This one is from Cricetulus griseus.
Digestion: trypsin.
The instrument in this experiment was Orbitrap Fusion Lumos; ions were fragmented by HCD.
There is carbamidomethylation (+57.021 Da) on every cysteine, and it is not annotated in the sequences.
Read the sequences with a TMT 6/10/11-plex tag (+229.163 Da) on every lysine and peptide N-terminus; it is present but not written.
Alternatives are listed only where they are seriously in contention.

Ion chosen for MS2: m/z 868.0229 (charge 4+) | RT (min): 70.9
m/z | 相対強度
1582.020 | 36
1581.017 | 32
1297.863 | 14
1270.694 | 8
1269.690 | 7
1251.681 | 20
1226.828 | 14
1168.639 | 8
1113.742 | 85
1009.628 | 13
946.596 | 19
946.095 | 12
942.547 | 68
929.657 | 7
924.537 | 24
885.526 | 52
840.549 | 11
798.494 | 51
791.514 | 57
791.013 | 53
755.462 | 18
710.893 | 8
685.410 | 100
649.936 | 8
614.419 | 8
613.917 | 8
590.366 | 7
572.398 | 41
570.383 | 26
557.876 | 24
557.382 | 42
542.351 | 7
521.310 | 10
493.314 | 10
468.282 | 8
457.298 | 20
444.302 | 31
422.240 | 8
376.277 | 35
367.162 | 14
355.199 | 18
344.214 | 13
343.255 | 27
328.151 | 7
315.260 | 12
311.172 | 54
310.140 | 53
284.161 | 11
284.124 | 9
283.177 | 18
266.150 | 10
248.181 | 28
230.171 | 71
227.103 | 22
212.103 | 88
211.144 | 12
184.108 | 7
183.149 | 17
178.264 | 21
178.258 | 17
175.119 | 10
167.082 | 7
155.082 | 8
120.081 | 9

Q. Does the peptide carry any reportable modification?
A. The answer is no.

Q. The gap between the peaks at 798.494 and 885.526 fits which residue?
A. The difference is 87.032, which corresponds to serine (S), residue mass 87.032.

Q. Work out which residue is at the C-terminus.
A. Lysine, K.

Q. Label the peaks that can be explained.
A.
155.082  internal-GP
183.149  internal-PL-CO
184.108  internal-PN-CO
211.144  internal-PL
212.103  internal-PN
227.103  internal-PE
230.171  intact tag
266.150  internal-VPS-H2O
284.124  internal-GPE
284.161  internal-VPS
310.140  internal-PET-H2O
311.172  internal-PNV
328.151  internal-PET
344.214  b1
355.199  internal-ISGP
376.277  y1
422.240  internal-PLPN
457.298  b2
468.282  internal-PSVAL
521.310  internal-PLPNV
542.351  internal-PSK
570.383  b3
572.398  y3
613.917  y7²⁺
614.419  y7²⁺ 13C
685.410  b4
791.013  y11²⁺
791.514  y11²⁺ 13C
798.494  b5
840.549  y12²⁺
885.526  b6
924.537  b7-H2O
929.657  y4
942.547  b7
946.095  y14²⁺
946.596  y14²⁺ 13C
1113.742  y6
1168.639  b9
1226.828  y7
1251.681  b10-H2O
1269.690  b10
1270.694  b10 13C
1297.863  y8
1581.017  y11
1582.020  y11 13C

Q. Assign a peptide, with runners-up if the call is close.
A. NLLDISGPETVPLPNVPSVALPSKPVK
Confidence in the match: 99%

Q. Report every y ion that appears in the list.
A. y1, y3, y4, y6, y7, y8, y11, y12 and y14.

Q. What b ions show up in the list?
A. b1, b2, b3, b4, b5, b6, b7, b9 and b10.

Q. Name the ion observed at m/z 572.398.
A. The ion at m/z 572.398 is y3, corresponding to the last 3 residues (PVK), charge 1+.